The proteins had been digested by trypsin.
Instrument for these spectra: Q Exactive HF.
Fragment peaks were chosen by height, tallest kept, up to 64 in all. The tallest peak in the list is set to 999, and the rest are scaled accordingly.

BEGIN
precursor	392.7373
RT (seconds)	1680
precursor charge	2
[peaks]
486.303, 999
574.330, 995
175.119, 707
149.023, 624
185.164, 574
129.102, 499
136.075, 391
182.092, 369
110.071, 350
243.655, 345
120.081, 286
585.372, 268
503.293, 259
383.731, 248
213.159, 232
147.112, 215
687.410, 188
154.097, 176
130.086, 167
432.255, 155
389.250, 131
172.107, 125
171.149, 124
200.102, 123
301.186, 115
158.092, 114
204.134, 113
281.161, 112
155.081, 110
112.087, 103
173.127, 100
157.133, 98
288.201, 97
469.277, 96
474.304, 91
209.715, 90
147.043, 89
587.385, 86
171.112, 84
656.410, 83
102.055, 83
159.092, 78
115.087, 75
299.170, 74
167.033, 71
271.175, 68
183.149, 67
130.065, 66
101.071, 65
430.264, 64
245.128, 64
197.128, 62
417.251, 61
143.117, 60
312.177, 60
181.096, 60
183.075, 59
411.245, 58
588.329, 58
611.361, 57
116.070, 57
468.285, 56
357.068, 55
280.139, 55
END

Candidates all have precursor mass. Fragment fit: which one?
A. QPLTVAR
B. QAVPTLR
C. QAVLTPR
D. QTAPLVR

Answer: B

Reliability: secure
Annotation: 175.119 [y1], 288.201 [y2], 389.250 [y3], 486.303 [y4], 243.655 [y4^2], 585.372 [y5], 656.410 [y6], 200.102 [b2], 299.170 [b3], 158.092 [y1-NH3], 469.277 [y4-NH3], 182.092 [b2-H2O], 183.075 [b2-NH3], 281.161 [b3-H2O], 101.071 [a1], 172.107 [a2], 271.175 [a3], 383.731 [p-H2O^2], 112.087 [Imm-R-NH3]